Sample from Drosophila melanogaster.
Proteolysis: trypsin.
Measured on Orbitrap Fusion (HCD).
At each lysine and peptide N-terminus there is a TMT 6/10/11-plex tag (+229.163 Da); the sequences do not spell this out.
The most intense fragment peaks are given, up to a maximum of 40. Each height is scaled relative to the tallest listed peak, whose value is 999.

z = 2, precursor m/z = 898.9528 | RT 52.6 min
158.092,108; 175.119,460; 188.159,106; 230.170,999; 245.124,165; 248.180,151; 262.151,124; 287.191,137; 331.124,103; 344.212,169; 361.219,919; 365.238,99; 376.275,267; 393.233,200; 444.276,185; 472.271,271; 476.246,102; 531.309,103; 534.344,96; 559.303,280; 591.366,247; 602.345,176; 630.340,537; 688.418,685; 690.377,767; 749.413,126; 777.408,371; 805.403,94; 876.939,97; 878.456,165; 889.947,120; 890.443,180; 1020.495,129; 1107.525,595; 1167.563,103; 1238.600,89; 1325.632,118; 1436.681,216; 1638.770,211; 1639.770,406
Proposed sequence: GGQSAFTNDLTDVSR 99%
Mods: only the fixed ones | Stretches of unproven order: L10-T11
Explained peaks: 175.119 = y1 | 262.151 = y2 | 361.219 = y3 | 476.246 = y4 | 690.377 = y6 | 805.403 = y7 | 1020.495 = y9 | 1167.563 = y10 | 1238.600 = y11 | 1325.632 = y12 | 287.191 = b1 | 344.212 = b2 | 472.271 = b3 | 559.303 = b4 | 630.340 = b5 | 777.408 = b6 | 878.456 = b7 | 1107.525 = b9 | 1436.681 = b12 | 158.092 = y1-NH3 | 245.124 = y2-NH3 | 444.276 = a3 | 531.309 = a4 | 602.345 = a5 | 749.413 = a6 | 889.947 = prec-H2O 2+ | 890.443 = prec-NH3 2+ | 331.124 = internal-TND | 230.170 = cleaved tag